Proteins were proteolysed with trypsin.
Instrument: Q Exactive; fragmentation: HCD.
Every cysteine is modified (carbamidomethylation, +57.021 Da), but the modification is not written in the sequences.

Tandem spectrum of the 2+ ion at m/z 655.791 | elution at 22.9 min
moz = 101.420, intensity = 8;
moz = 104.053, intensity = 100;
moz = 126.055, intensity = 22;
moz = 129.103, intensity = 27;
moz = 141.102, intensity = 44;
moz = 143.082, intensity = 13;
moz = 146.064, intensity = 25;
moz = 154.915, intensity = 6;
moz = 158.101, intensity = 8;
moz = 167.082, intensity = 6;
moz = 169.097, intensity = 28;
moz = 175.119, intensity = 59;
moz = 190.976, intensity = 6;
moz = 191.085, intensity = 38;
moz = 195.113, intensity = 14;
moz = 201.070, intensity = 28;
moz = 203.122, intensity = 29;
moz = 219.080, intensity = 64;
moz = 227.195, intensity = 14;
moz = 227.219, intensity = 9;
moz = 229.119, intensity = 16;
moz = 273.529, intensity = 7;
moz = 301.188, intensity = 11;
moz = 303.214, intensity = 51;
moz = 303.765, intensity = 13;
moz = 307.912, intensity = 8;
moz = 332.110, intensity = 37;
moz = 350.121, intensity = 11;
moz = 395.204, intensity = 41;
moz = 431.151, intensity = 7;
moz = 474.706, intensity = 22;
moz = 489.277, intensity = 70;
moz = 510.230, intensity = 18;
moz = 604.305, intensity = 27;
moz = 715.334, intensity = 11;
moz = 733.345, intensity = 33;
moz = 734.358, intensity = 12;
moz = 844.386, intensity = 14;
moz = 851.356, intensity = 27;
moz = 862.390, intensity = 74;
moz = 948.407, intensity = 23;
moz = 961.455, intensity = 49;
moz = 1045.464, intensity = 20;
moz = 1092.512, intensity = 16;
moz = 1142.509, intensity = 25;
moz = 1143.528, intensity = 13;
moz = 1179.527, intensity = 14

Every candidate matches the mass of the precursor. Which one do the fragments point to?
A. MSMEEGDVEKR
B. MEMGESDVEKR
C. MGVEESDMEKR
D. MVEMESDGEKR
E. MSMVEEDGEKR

E
Ion types: b and y; matched: 7 for A, 3 for B, 3 for C, 5 for D and 11 for E.

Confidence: 99%
Annotated peaks:
| m/z | ion |
|---|---|
| 104.053 | immonium M |
| 862.390 | y7+ |
| 489.277 | y4+ |
| 219.080 | b2+ |
| 175.119 | y1+ |
| 303.214 | y2+ |
| 961.455 | y8+ |
| 191.085 | a2+ |
| 332.110 | b3-H2O+ |
| 733.345 | y6+ |
| 201.070 | b2-H2O+ |
| 604.305 | y5+ |
| 229.119 | int VE |
| 1092.512 | y9+ |
| 844.386 | y7-H2O+ |
| 1179.527 | y10+ |
| 715.334 | y6-H2O+ |
| 350.121 | b3+ |
Likely co-fragmented peptide: APPPPPEDDGYR, charge 2, m/z 655.80; its peaks: b2+ 169.097, y3+ 395.204, y4+ 510.230, y7+ 851.356, y8+ 948.407, y9+ 1045.464, y10+ 1142.509